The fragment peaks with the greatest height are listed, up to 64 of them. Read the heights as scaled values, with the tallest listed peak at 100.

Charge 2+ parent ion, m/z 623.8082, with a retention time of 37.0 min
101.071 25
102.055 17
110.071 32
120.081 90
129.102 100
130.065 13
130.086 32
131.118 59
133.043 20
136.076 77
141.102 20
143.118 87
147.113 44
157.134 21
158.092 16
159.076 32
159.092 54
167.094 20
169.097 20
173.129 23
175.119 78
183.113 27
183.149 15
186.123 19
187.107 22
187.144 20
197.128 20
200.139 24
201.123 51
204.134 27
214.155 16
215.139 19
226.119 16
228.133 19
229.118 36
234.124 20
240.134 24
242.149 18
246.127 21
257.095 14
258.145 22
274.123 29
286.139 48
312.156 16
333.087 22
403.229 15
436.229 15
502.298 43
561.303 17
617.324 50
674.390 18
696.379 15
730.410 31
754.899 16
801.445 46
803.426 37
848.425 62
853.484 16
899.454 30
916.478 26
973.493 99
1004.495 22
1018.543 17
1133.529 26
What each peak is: 973.493 = y9, 175.119 = y1, 617.324 = y5, 801.445 = y7, 502.298 = y4, 730.410 = y6, 899.454 = y8-NH3, 274.123 = b2, 1133.529 = y10, 916.478 = y8, 333.087 = int(C[+57.0215]GD), 246.127 = a2, 133.043 = Imm-C(cam), 158.092 = y1-NH3, 403.229 = y3
Peptide: LC[+57.0215]GDALDVLDR (confidence 99%)
PTMs: carbamidomethylation on C2; Molecular formula: C51H87N15O19S; Explained intensity: 27%; Bonds covered: 9 of 10; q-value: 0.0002; Species: Equus caballus; Neutral mass: 1245.602 Da

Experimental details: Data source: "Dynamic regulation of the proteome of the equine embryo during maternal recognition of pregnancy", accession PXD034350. Sample origin: Equus caballus. Conditions of this sample: material: embryo (conceptus). The digesting enzyme was trypsin. Run on Q Exactive HF, fragmented with HCD.